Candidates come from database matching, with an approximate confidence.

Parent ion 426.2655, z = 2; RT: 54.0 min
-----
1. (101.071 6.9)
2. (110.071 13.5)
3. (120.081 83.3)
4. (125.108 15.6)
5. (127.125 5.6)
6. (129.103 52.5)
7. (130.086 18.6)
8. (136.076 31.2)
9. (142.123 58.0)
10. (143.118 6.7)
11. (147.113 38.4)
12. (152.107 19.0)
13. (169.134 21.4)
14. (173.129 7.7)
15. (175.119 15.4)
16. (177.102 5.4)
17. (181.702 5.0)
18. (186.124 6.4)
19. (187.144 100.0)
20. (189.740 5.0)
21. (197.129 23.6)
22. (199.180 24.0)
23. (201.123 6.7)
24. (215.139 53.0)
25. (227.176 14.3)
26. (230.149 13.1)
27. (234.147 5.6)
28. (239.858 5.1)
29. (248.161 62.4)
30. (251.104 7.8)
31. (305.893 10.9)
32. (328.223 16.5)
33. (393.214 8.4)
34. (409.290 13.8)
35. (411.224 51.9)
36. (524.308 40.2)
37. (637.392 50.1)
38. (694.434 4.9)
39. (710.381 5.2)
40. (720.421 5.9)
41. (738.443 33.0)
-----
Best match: LTILYTK [confident, 99%]
Matched intensity: 65%
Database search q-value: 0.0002
Species: Mus musculus
Assignments:
- 129.103: y1-H2O
- 130.086: y1-NH3
- 136.076: immonium Y
- 147.113: y1
- 187.144: a2
- 197.129: b2-H2O
- 199.180: int. IL-CO
- 215.139: b2
- 227.176: int. IL
- 230.149: y2-H2O
- 248.161: y2
- 328.223: b3
- 393.214: y3-H2O
- 411.224: y3
- 524.308: y4
- 637.392: y5
- 738.443: y6

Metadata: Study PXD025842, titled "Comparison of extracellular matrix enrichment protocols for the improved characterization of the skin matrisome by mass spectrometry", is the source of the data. Sample from Mus musculus. Experimental condition: material: back skin; extract: enzymatic decellularization (phospholipase A2). The protease used was trypsin. Recorded on Q Exactive HF.